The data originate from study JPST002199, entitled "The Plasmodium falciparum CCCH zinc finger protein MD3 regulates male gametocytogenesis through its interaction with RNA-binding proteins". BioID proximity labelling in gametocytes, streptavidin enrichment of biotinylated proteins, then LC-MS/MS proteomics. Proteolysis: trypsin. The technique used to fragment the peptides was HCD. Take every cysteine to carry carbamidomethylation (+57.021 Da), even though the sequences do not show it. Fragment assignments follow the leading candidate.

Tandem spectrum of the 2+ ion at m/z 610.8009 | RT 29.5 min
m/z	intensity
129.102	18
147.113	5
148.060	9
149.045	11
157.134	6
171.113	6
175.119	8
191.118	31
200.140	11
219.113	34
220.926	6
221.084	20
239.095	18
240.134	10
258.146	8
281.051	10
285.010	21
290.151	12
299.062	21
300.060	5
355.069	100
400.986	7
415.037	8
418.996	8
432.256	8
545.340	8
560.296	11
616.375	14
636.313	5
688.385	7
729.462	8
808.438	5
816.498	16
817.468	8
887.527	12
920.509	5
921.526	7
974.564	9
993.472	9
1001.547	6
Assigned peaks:
175.119  y1
200.140  a2
636.313  y5
993.472  y8
What it could be:
- NLDELTLCSR [leaning]